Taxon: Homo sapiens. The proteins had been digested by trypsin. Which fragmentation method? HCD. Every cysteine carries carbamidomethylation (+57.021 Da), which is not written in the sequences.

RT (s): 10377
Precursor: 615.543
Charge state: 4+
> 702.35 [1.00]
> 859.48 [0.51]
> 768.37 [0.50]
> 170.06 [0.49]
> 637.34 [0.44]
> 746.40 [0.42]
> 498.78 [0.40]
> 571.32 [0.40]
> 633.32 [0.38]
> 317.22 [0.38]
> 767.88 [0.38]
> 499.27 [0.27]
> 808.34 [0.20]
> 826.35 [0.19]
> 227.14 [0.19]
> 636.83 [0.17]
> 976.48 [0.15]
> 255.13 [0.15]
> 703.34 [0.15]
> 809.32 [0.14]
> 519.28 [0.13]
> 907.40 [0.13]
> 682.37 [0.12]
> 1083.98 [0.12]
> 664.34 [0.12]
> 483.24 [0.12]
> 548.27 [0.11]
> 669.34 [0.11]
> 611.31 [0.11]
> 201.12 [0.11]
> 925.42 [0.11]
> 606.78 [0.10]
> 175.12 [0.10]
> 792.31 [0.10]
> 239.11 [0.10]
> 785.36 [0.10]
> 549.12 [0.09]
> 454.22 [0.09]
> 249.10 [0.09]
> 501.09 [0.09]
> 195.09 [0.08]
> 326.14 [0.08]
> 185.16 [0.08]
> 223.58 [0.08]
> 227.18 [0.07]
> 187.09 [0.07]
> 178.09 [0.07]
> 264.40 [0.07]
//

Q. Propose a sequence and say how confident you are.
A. WTHEQGSVMMFEHLINSN(deam)GIK (confidence 0.99)

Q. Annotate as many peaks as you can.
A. 227.18 = int(LI) | 239.11 = int(TH) | 317.22 = y3 | 498.78 = y9^2+ | 519.28 = y5 | 633.32 = y6 | 636.83 = y11^2+ | 702.35 = y12^2+ | 746.40 = y7 | 767.88 = y13^2+ | 792.31 = b13-NH3^2+ | 808.34 = b7-H2O | 809.32 = b7-NH3 | 826.35 = b7 | 859.48 = y8 | 907.40 = b8-H2O | 925.42 = b8

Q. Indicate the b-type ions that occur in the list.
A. b7 and b8.